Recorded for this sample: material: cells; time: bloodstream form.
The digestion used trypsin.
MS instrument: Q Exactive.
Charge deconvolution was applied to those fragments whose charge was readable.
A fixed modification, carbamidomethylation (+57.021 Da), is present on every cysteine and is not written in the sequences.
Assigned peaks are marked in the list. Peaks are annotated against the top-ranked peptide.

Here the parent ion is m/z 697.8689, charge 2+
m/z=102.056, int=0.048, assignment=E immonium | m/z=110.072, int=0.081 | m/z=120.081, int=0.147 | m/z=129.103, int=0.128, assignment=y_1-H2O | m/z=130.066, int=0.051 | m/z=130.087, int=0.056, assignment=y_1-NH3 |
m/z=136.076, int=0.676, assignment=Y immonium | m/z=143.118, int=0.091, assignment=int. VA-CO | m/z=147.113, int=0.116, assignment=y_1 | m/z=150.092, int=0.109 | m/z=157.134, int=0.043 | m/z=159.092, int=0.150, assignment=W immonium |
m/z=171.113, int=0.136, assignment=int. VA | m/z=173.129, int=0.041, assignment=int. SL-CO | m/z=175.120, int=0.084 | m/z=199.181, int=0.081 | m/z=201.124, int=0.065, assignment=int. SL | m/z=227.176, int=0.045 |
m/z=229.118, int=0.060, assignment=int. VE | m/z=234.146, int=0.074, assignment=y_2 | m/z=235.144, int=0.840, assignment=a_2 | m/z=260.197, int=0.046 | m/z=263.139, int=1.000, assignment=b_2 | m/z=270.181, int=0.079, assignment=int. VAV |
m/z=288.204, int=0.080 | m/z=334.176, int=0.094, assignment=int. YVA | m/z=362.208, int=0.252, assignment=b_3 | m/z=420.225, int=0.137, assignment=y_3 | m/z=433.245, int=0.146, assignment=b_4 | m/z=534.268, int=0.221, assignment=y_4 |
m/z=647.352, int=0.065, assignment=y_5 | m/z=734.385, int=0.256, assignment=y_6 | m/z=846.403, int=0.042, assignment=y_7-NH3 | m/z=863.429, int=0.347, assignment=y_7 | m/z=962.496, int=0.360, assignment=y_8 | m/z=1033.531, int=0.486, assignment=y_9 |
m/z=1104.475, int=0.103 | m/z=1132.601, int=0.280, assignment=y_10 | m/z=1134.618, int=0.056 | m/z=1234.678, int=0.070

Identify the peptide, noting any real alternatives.
VYVAVESLNWSK
Conf.: secure

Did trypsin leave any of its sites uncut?
None.